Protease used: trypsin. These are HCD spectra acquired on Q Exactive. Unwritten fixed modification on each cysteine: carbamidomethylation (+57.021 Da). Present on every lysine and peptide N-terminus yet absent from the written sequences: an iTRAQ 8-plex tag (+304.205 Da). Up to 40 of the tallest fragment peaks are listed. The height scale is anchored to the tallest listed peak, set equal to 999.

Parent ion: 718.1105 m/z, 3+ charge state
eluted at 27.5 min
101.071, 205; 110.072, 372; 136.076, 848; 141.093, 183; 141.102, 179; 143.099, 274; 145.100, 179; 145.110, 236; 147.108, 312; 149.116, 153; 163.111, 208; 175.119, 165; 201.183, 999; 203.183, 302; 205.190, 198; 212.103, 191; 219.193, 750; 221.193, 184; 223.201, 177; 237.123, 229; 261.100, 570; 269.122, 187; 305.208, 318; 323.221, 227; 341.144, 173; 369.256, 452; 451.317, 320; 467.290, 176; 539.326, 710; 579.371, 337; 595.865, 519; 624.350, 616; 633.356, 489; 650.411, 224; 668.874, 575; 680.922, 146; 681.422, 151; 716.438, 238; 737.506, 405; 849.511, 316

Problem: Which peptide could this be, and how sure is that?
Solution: KPNELIGAAAGAK (0.99)

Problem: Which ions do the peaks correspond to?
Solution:
451.32  y1
579.37  y3
650.41  y4
849.51  y7
737.51  b1
369.26  b1++
539.33  b4++
595.87  b5++
680.92  b7++
716.44  b8++
341.14  int. PNE
305.21  tag ion
681.42  b7++ iso1

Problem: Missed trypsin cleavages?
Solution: None present.

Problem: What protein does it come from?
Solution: NADP-dependent oxidoreductase domain-containing protein (PCOR1329_LOCUS298, A0ABN9P765, Prorocentrum cordatum), residues 212 to 224; the same sequence is also encoded elsewhere (other genes: 1).